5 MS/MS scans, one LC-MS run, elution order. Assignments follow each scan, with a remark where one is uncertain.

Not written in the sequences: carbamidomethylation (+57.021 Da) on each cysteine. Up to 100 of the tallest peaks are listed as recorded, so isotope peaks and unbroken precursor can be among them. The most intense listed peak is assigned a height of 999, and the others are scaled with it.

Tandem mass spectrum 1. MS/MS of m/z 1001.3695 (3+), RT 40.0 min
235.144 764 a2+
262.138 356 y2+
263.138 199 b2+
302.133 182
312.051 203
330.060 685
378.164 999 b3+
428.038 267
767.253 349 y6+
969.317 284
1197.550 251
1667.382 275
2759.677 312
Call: VYDLEDEDNHQEFTCHSDDDCDDK isolated at M+1
ID confidence: speculative, 30%
Close rivals: VYDLEDEDN[+0.9840]HQEFTCHSDDDCDDK (speculative, 25%); VYDLEDEDNHQ[+0.9840]EFTCHSDDDCDDK (speculative, 5%)
Deamidation and a 13C precursor both add about 1 Da.
Observed mass: 3001.087 Da (M+1 peak)

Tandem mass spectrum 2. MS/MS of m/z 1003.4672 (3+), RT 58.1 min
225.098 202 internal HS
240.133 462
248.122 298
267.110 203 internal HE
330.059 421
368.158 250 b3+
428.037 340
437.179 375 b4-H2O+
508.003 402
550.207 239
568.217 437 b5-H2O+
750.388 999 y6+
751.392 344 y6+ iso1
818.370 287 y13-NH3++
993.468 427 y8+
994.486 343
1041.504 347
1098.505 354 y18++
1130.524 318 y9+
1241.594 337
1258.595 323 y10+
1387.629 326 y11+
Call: ETHSMLLDVLSEQHEQHQDLFNSNR isolated at M+1
ID confidence: good, 90%
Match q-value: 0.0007
Observed mass: 3007.380 Da (M+1 peak)

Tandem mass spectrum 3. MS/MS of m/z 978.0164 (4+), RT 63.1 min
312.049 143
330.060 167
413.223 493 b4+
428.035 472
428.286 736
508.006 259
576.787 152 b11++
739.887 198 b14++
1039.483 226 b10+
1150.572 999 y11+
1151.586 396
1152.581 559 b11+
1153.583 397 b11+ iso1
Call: RAGQPAQQSDLINVAQLTAQYYVLKPEVGNAEHAVK isolated at M+2
ID confidence: tentative, 45%
Close rivals: RAGQPAQQSDLINVAQLTAQ[+0.9840]YYVLKPEVGNAEHAVK isolated at M+1 (speculative, 5%); RAGQPAQQSDLINVAQ[+0.9840]LTAQYYVLKPEVGNAEHAVK isolated at M+1 (speculative, 5%)
Deamidation and a 13C precursor both add about 1 Da.
Observed mass: 3908.036 Da (M+2 peak)

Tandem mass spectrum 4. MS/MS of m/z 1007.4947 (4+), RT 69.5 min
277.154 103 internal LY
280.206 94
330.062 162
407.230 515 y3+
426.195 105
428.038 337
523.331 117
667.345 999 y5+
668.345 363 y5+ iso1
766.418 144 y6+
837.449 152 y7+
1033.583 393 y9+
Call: VLYSQTYYSIGGGFIVDEEHFGQTTEAPVAVPYPYK isolated at M+1
ID confidence: tentative, 55%
Observed mass: 4025.950 Da (M+1 peak)

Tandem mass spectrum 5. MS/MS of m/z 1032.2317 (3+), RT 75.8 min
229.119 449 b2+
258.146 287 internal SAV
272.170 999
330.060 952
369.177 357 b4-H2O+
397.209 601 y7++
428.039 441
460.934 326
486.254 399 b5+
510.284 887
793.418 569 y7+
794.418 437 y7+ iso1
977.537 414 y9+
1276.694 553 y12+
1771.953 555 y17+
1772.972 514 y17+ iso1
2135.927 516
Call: VESAVVEPVAEIVPEAVVAEVIAPHSEPVK isolated at M+1
ID confidence: tentative, 60%
Observed mass: 3093.673 Da (M+1 peak)

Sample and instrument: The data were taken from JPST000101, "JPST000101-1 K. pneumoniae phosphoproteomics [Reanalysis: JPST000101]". Organism of origin: Klebsiella pneumoniae. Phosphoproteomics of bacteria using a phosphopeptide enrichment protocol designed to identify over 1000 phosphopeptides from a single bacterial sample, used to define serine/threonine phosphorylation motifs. Sample details: extract: phosphopeptide enrichment. The peptides come from proteins digested with trypsin. Tandem mass spectra were obtained on TripleTOF 5600.